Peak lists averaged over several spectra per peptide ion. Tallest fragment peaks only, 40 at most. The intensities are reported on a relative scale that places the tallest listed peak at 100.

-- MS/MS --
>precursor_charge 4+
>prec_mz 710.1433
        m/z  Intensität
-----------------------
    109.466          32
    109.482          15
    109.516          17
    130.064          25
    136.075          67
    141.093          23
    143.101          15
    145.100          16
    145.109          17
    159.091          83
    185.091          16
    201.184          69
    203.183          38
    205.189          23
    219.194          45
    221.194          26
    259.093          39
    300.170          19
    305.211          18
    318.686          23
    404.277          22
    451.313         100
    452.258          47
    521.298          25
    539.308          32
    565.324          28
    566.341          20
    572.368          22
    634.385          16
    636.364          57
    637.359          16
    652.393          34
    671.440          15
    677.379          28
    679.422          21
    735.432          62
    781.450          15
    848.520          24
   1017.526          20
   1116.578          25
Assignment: (+304.21)-M(+15.99)LAVLEQNILWVNPDC(+57.02)GLK(+304.21)
Confidence: fairly high
PTMs: an iTRAQ 8-plex tag on the N-terminus, oxidation on M1, carbamidomethylation on C16 and an iTRAQ 8-plex tag on K19
Matched intensity: 35%
Backbone bonds with an ion: 6 of 18
Residues whose order the peaks leave open: M1-L2, E6-D15, C16-L18
Interpreted peaks:
451.313 y(1)+
781.450 y(4)+
565.324 b(2)+
636.364 b(3)+
735.432 b(4)+
848.520 b(5)+
572.368 b(3)-CH4SO+
671.440 b(4)-CH4SO+
159.091 immonium W
305.211 cleaved tag
637.359 b(3)+ 13C

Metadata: Species sampled: Arabidopsis thaliana. Fragmentation mode: HCD.